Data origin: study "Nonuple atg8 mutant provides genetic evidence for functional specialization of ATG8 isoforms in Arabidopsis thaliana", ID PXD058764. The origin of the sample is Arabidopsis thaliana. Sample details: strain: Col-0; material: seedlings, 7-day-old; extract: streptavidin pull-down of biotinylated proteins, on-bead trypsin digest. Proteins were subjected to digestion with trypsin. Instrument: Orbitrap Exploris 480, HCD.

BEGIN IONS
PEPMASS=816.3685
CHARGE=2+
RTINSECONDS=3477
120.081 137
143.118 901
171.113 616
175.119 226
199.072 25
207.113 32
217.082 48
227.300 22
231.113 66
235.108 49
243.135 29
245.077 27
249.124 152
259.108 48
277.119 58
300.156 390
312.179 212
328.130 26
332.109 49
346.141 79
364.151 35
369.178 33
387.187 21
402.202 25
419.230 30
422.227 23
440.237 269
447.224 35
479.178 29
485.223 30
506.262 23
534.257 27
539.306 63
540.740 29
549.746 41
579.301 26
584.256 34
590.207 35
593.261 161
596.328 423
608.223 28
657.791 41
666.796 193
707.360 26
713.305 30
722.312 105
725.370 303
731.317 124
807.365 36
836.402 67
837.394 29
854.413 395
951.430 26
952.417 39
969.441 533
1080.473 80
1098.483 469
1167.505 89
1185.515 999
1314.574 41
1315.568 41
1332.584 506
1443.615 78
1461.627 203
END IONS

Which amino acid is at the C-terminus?
Arginine, i.e. R.

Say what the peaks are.
y1 +R 175.119
y2 +H 312.179
y3 +Q 440.237
y4 +V 539.306
y5 +G 596.328
y6 +E 725.370
y7 +E 854.413
y8 +D 969.441
y8²⁺ 485.223
y9 +E 1098.483
y9²⁺ 549.746
y10 +S 1185.515
y10²⁺ 593.261
y11 +F 1332.584
y11²⁺ 666.796
y12 +E 1461.627
y12²⁺ 731.317
b2 +GI 171.113
b3 +E 300.156
b4 +F 447.224
b5 +S 534.257
y3-H2O 422.227
y5-NH3 579.301
y6-H2O 707.360
y7-H2O 836.402
y7-NH3 837.394
y8-H2O 951.430
y8-NH3 952.417
y9-H2O 1080.473
y9-H2O²⁺ 540.740
y10-H2O 1167.505
y10-H2O²⁺ 584.256
y11-H2O 1314.574
y11-NH3 1315.568
y11-H2O²⁺ 657.791
y12-H2O 1443.615
y12-H2O²⁺ 722.312
a2 143.118
a4 419.230
a5 506.262
p-H2O²⁺ 807.365
int. SE-H2O 199.072
int. FS-CO 207.113
int. SE 217.082
int. FS 235.108
int. IE 243.135
int. ED 245.077
int. EF-CO 249.124
int. EF-H2O 259.108
int. EF 277.119
int. SED 332.109
int. EFS-H2O 346.141
int. EFS 364.151
int. FSED 479.178
immonium F 120.081

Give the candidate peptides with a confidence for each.
#1 GIEFSEDEEGVQHR (firm)

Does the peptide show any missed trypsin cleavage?
No missed cleavages.

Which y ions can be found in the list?
y1, y2, y3, y4, y5, y6, y7, y8, y9, y10, y11 and y12.

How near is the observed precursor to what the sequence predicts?
By calculation the m/z is 816.3684, which means an error of +0.1 ppm.

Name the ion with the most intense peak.
The annotation at m/z 1185.515 is y10, which stands for the last 10 residues (SEDEEGVQHR), charge 1+.